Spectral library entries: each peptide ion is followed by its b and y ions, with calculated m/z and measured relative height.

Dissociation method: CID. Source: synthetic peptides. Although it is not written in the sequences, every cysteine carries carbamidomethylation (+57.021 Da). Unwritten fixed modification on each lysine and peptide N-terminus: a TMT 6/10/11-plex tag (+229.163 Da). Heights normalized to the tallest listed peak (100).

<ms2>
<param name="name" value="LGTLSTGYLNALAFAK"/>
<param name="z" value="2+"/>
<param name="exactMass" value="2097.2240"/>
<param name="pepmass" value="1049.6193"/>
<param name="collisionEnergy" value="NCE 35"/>
<peak_list>
<peak mz="343.25" intensity="5" ion="b1"/>
<peak mz="376.28" intensity="25" ion="y1"/>
<peak mz="400.28" intensity="2" ion="b2"/>
<peak mz="447.31" intensity="7" ion="y2"/>
<peak mz="501.32" intensity="8" ion="b3"/>
<peak mz="594.38" intensity="8" ion="y3"/>
<peak mz="614.41" intensity="12" ion="b4"/>
<peak mz="620.37" intensity="2" ion="y9++"/>
<peak mz="648.88" intensity="1" ion="y10++"/>
<peak mz="665.42" intensity="12" ion="y4"/>
<peak mz="699.40" intensity="2" ion="y11++"/>
<peak mz="701.44" intensity="10" ion="b5"/>
<peak mz="742.92" intensity="1" ion="y12++"/>
<peak mz="778.50" intensity="11" ion="y5"/>
<peak mz="799.46" intensity="2" ion="y13++"/>
<peak mz="802.49" intensity="8" ion="b6"/>
<peak mz="849.54" intensity="8" ion="y6"/>
<peak mz="859.51" intensity="8" ion="b7"/>
<peak mz="878.50" intensity="9" ion="y15++"/>
<peak mz="963.58" intensity="15" ion="y7"/>
<peak mz="1022.57" intensity="100" ion="b8"/>
<peak mz="1076.67" intensity="10" ion="y8"/>
<peak mz="1135.66" intensity="14" ion="b9"/>
<peak mz="1239.73" intensity="7" ion="y9"/>
<peak mz="1249.70" intensity="7" ion="b10"/>
<peak mz="1296.75" intensity="14" ion="y10"/>
<peak mz="1320.74" intensity="7" ion="b11"/>
<peak mz="1397.80" intensity="10" ion="y11"/>
<peak mz="1433.82" intensity="11" ion="b12"/>
<peak mz="1484.83" intensity="10" ion="y12"/>
<peak mz="1504.86" intensity="11" ion="b13"/>
<peak mz="1597.92" intensity="3" ion="y13"/>
<peak mz="1651.93" intensity="6" ion="b14"/>
<peak mz="1698.96" intensity="3" ion="y14"/>
<peak mz="1722.96" intensity="8" ion="b15"/>
<peak mz="1755.98" intensity="6" ion="y15"/>
</peak_list>
</ms2>

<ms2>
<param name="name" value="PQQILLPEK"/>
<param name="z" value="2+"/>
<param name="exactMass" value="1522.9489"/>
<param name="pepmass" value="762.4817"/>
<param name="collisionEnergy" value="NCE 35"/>
<peak_list>
<peak mz="376.28" intensity="25" ion="y1"/>
<peak mz="455.28" intensity="9" ion="b2"/>
<peak mz="505.32" intensity="4" ion="y2"/>
<peak mz="583.34" intensity="27" ion="b3"/>
<peak mz="602.37" intensity="100" ion="y3"/>
<peak mz="696.42" intensity="33" ion="b4"/>
<peak mz="715.46" intensity="28" ion="y4"/>
<peak mz="809.51" intensity="56" ion="b5"/>
<peak mz="828.54" intensity="27" ion="y5"/>
<peak mz="922.59" intensity="73" ion="b6"/>
<peak mz="941.62" intensity="13" ion="y6"/>
<peak mz="1069.68" intensity="6" ion="y7"/>
<peak mz="1148.69" intensity="11" ion="b8"/>
<peak mz="1197.74" intensity="1" ion="y8"/>
</peak_list>
</ms2>

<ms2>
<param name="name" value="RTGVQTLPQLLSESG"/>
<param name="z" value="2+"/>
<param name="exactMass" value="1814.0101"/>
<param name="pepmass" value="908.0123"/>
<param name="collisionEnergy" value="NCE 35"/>
<peak_list>
<peak mz="379.15" intensity="1" ion="y4"/>
<peak mz="386.27" intensity="3" ion="b1"/>
<peak mz="492.23" intensity="2" ion="y5"/>
<peak mz="493.30" intensity="9" ion="b7++"/>
<peak mz="541.83" intensity="5" ion="b8++"/>
<peak mz="544.34" intensity="1" ion="b3"/>
<peak mz="605.86" intensity="56" ion="b9++"/>
<peak mz="643.41" intensity="6" ion="b4"/>
<peak mz="662.40" intensity="61" ion="b10++"/>
<peak mz="718.94" intensity="87" ion="b11++"/>
<peak mz="762.46" intensity="43" ion="b12++"/>
<peak mz="771.47" intensity="11" ion="b5"/>
<peak mz="826.98" intensity="94" ion="b13++"/>
<peak mz="830.43" intensity="44" ion="y8"/>
<peak mz="870.50" intensity="45" ion="b14++"/>
<peak mz="872.52" intensity="14" ion="b6"/>
<peak mz="943.51" intensity="4" ion="y9"/>
<peak mz="985.60" intensity="100" ion="b7"/>
<peak mz="1082.65" intensity="2" ion="b8"/>
<peak mz="1210.71" intensity="15" ion="b9"/>
<peak mz="1323.79" intensity="14" ion="b10"/>
<peak mz="1436.88" intensity="11" ion="b11"/>
<peak mz="1523.91" intensity="3" ion="b12"/>
</peak_list>
</ms2>

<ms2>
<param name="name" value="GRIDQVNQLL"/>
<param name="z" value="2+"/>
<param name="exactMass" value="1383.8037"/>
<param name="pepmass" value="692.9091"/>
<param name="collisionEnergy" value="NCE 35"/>
<peak_list>
<peak mz="245.19" intensity="2" ion="y2"/>
<peak mz="287.19" intensity="2" ion="b1"/>
<peak mz="400.23" intensity="7" ion="b5++"/>
<peak mz="443.29" intensity="5" ion="b2"/>
<peak mz="449.77" intensity="8" ion="b6++"/>
<peak mz="487.29" intensity="2" ion="y4"/>
<peak mz="506.79" intensity="18" ion="b7++"/>
<peak mz="549.82" intensity="3" ion="y9++"/>
<peak mz="556.38" intensity="35" ion="b3"/>
<peak mz="570.82" intensity="100" ion="b8++"/>
<peak mz="627.36" intensity="75" ion="b9++"/>
<peak mz="671.40" intensity="90" ion="b4"/>
<peak mz="714.41" intensity="11" ion="y6"/>
<peak mz="799.46" intensity="9" ion="b5"/>
<peak mz="898.53" intensity="12" ion="b6"/>
<peak mz="1012.57" intensity="14" ion="b7"/>
<peak mz="1140.63" intensity="9" ion="b8"/>
</peak_list>
</ms2>

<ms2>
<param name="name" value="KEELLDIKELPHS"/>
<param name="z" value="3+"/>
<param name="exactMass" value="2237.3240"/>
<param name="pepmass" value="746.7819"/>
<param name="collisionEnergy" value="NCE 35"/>
<peak_list>
<peak mz="340.16" intensity="8" ion="y3"/>
<peak mz="358.74" intensity="2" ion="b2++"/>
<peak mz="423.26" intensity="4" ion="b3++"/>
<peak mz="479.80" intensity="3" ion="b4++"/>
<peak mz="526.82" intensity="3" ion="y7++"/>
<peak mz="536.34" intensity="3" ion="b5++"/>
<peak mz="582.29" intensity="2" ion="y5"/>
<peak mz="584.33" intensity="1" ion="y8++"/>
<peak mz="587.43" intensity="4" ion="b1"/>
<peak mz="593.86" intensity="12" ion="b6++"/>
<peak mz="650.40" intensity="3" ion="b7++"/>
<peak mz="697.42" intensity="4" ion="y10++"/>
<peak mz="716.47" intensity="3" ion="b2"/>
<peak mz="829.03" intensity="7" ion="b8++"/>
<peak mz="845.51" intensity="2" ion="b3"/>
<peak mz="893.55" intensity="48" ion="b9++"/>
<peak mz="939.55" intensity="2" ion="y6"/>
<peak mz="950.09" intensity="100" ion="b10++"/>
<peak mz="958.60" intensity="1" ion="b4"/>
<peak mz="998.62" intensity="2" ion="b11++"/>
<peak mz="1052.63" intensity="3" ion="y7"/>
<peak mz="1167.66" intensity="1" ion="y8"/>
<peak mz="1186.71" intensity="7" ion="b6"/>
</peak_list>
</ms2>

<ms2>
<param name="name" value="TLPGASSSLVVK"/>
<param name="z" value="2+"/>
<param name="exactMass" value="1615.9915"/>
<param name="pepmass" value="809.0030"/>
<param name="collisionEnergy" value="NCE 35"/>
<peak_list>
<peak mz="331.22" intensity="23" ion="b1"/>
<peak mz="376.28" intensity="21" ion="y1"/>
<peak mz="444.30" intensity="38" ion="b2"/>
<peak mz="474.80" intensity="2" ion="y7++"/>
<peak mz="475.34" intensity="20" ion="y2"/>
<peak mz="574.41" intensity="13" ion="y3"/>
<peak mz="587.36" intensity="4" ion="y10++"/>
<peak mz="598.38" intensity="4" ion="b4"/>
<peak mz="643.90" intensity="3" ion="y11++"/>
<peak mz="669.41" intensity="9" ion="b5"/>
<peak mz="687.50" intensity="4" ion="y4"/>
<peak mz="756.45" intensity="4" ion="b6"/>
<peak mz="774.53" intensity="4" ion="y5"/>
<peak mz="843.48" intensity="3" ion="b7"/>
<peak mz="861.56" intensity="7" ion="y6"/>
<peak mz="930.51" intensity="5" ion="b8"/>
<peak mz="948.59" intensity="13" ion="y7"/>
<peak mz="1019.63" intensity="4" ion="y8"/>
<peak mz="1043.59" intensity="7" ion="b9"/>
<peak mz="1076.65" intensity="6" ion="y9"/>
<peak mz="1142.66" intensity="14" ion="b10"/>
<peak mz="1173.70" intensity="100" ion="y10"/>
<peak mz="1241.73" intensity="16" ion="b11"/>
<peak mz="1286.79" intensity="8" ion="y11"/>
</peak_list>
</ms2>

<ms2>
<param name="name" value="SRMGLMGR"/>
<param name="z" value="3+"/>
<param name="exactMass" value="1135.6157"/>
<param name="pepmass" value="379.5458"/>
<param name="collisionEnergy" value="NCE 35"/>
<peak_list>
<peak mz="175.12" intensity="37" ion="y1"/>
<peak mz="232.14" intensity="44" ion="y2"/>
<peak mz="237.16" intensity="41" ion="b2++"/>
<peak mz="238.64" intensity="6" ion="y4++"/>
<peak mz="302.68" intensity="6" ion="b3++"/>
<peak mz="317.20" intensity="12" ion="b1"/>
<peak mz="331.19" intensity="12" ion="b4++"/>
<peak mz="332.67" intensity="6" ion="y6++"/>
<peak mz="363.18" intensity="100" ion="y3"/>
<peak mz="387.73" intensity="19" ion="b5++"/>
<peak mz="410.72" intensity="9" ion="y7++"/>
<peak mz="453.25" intensity="78" ion="b6++"/>
<peak mz="473.30" intensity="9" ion="b2"/>
<peak mz="476.26" intensity="28" ion="y4"/>
<peak mz="481.76" intensity="94" ion="b7++"/>
<peak mz="533.29" intensity="53" ion="y5"/>
<peak mz="664.33" intensity="19" ion="y6"/>
</peak_list>
</ms2>

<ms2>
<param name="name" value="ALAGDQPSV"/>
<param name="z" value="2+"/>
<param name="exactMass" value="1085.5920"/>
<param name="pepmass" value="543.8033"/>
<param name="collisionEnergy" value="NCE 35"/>
<peak_list>
<peak mz="205.12" intensity="2" ion="y2"/>
<peak mz="301.21" intensity="2" ion="b1"/>
<peak mz="302.17" intensity="58" ion="y3"/>
<peak mz="414.29" intensity="4" ion="b2"/>
<peak mz="430.23" intensity="3" ion="y4"/>
<peak mz="485.33" intensity="24" ion="b3"/>
<peak mz="602.28" intensity="1" ion="y6"/>
<peak mz="657.38" intensity="5" ion="b5"/>
<peak mz="673.32" intensity="2" ion="y7"/>
<peak mz="785.44" intensity="100" ion="b6"/>
<peak mz="786.40" intensity="38" ion="y8"/>
</peak_list>
</ms2>

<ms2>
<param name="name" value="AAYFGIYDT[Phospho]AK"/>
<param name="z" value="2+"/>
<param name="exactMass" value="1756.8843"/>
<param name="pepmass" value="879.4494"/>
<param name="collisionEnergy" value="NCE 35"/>
<peak_list>
<peak mz="301.21" intensity="10" ion="b1"/>
<peak mz="372.24" intensity="17" ion="b2"/>
<peak mz="376.28" intensity="38" ion="y1"/>
<peak mz="447.31" intensity="100" ion="y2"/>
<peak mz="535.31" intensity="40" ion="b3"/>
<peak mz="612.30" intensity="3" ion="y8++"/>
<peak mz="628.33" intensity="19" ion="y3"/>
<peak mz="682.38" intensity="38" ion="b4"/>
<peak mz="729.35" intensity="1" ion="y10++"/>
<peak mz="739.40" intensity="21" ion="b5"/>
<peak mz="743.35" intensity="11" ion="y4"/>
<peak mz="852.48" intensity="63" ion="b6"/>
<peak mz="906.42" intensity="17" ion="y5"/>
<peak mz="1015.55" intensity="28" ion="b7"/>
<peak mz="1019.50" intensity="7" ion="y6"/>
<peak mz="1076.52" intensity="16" ion="y7"/>
<peak mz="1130.57" intensity="90" ion="b8"/>
<peak mz="1223.59" intensity="20" ion="y8"/>
<peak mz="1311.59" intensity="1" ion="b9"/>
<peak mz="1382.62" intensity="5" ion="b10"/>
<peak mz="1386.65" intensity="10" ion="y9"/>
<peak mz="1457.69" intensity="5" ion="y10"/>
</peak_list>
</ms2>

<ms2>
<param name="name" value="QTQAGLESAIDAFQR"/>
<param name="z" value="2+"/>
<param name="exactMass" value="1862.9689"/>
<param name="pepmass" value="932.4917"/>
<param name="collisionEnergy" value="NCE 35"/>
<peak_list>
<peak mz="303.18" intensity="1" ion="y2"/>
<peak mz="358.23" intensity="14" ion="b1"/>
<peak mz="450.25" intensity="4" ion="y3"/>
<peak mz="459.28" intensity="9" ion="b2"/>
<peak mz="521.28" intensity="100" ion="y4"/>
<peak mz="575.30" intensity="1" ion="y10++"/>
<peak mz="587.34" intensity="22" ion="b3"/>
<peak mz="636.31" intensity="11" ion="y5"/>
<peak mz="658.37" intensity="19" ion="b4"/>
<peak mz="715.39" intensity="18" ion="b5"/>
<peak mz="749.39" intensity="6" ion="y6"/>
<peak mz="820.43" intensity="7" ion="y7"/>
<peak mz="828.48" intensity="22" ion="b6"/>
<peak mz="907.46" intensity="28" ion="y8"/>
<peak mz="957.52" intensity="29" ion="b7"/>
<peak mz="1036.51" intensity="15" ion="y9"/>
<peak mz="1044.55" intensity="9" ion="b8"/>
<peak mz="1115.59" intensity="12" ion="b9"/>
<peak mz="1149.59" intensity="7" ion="y10"/>
<peak mz="1206.61" intensity="28" ion="y11"/>
<peak mz="1228.67" intensity="14" ion="b10"/>
<peak mz="1277.65" intensity="23" ion="y12"/>
<peak mz="1343.70" intensity="83" ion="b11"/>
<peak mz="1405.71" intensity="9" ion="y13"/>
<peak mz="1414.74" intensity="8" ion="b12"/>
<peak mz="1506.75" intensity="25" ion="y14"/>
<peak mz="1561.81" intensity="5" ion="b13"/>
<peak mz="1689.86" intensity="9" ion="b14"/>
</peak_list>
</ms2>

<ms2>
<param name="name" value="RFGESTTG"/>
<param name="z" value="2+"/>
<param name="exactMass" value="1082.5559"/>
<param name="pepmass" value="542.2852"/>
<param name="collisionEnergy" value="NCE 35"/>
<peak_list>
<peak mz="177.09" intensity="18" ion="y2"/>
<peak mz="278.13" intensity="2" ion="y3"/>
<peak mz="360.21" intensity="96" ion="b4++"/>
<peak mz="365.17" intensity="3" ion="y4"/>
<peak mz="386.27" intensity="25" ion="b1"/>
<peak mz="403.72" intensity="29" ion="b5++"/>
<peak mz="454.25" intensity="52" ion="b6++"/>
<peak mz="494.21" intensity="7" ion="y5"/>
<peak mz="504.77" intensity="100" ion="b7++"/>
<peak mz="551.23" intensity="2" ion="y6"/>
<peak mz="590.36" intensity="5" ion="b3"/>
<peak mz="698.30" intensity="5" ion="y7"/>
<peak mz="719.40" intensity="13" ion="b4"/>
<peak mz="806.44" intensity="9" ion="b5"/>
<peak mz="907.48" intensity="17" ion="b6"/>
</peak_list>
</ms2>